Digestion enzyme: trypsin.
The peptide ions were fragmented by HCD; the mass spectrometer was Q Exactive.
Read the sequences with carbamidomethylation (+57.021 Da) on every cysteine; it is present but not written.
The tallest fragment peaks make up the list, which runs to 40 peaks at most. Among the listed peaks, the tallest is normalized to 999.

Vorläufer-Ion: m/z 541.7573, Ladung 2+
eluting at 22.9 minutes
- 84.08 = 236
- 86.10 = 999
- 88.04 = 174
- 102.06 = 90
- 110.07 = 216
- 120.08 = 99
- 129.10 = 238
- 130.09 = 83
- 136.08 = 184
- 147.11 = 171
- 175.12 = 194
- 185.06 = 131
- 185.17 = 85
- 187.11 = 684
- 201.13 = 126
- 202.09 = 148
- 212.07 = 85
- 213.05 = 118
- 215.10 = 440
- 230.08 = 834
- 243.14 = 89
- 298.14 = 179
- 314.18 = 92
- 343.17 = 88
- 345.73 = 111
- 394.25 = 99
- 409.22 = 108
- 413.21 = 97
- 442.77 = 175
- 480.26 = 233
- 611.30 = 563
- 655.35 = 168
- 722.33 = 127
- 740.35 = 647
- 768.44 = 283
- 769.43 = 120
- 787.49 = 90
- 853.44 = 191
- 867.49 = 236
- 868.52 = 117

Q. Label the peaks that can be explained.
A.
86.10	immonium L/I
88.04	a1
102.06	immonium E
136.08	immonium Y
175.12	y1
202.09	a2
212.07	b2-H2O
213.05	b2-NH3
230.08	b2
243.14	IE internal
343.17	b3
409.22	y3
480.26	y4
611.30	y5
722.33	y6-H2O
740.35	y6
853.44	y7

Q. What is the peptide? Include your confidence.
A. DNIEMAYAR, secure, 99%

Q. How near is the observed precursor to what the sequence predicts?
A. Computed m/z 541.7504, giving +12.7 ppm error.

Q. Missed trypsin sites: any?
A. There are none.